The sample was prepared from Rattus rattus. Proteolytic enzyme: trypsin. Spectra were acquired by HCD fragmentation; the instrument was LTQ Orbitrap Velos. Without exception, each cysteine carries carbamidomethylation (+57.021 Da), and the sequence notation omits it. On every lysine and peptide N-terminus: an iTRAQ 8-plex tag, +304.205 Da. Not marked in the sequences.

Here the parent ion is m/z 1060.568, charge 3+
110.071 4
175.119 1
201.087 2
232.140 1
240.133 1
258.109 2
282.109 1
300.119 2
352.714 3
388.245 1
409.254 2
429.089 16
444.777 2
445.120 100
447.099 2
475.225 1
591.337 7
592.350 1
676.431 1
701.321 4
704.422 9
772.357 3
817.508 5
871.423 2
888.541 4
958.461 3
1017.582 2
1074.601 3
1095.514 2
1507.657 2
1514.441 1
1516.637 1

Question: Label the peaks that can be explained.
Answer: 110.07 [immonium H]; 175.12 [y1]; 232.14 [y2]; 258.11 [int AEG]; 282.11 [int SPD-H2O]; 300.12 [int SPD]; 475.23 [y4]; 591.34 [b3]; 592.35 [b3 13C]; 676.43 [a4]; 701.32 [y6]; 704.42 [b4]; 772.36 [y7]; 817.51 [b5]; 871.42 [y8]; 888.54 [b6]; 958.46 [y9]; 1017.58 [b7]; 1074.60 [b8]; 1095.51 [y10]

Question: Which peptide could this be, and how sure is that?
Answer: TANLLAEGLSLVVSPDSIHSVAPENEGR
Certainty: almost certain, 99%

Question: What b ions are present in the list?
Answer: b3, b4, b5, b6, b7 and b8.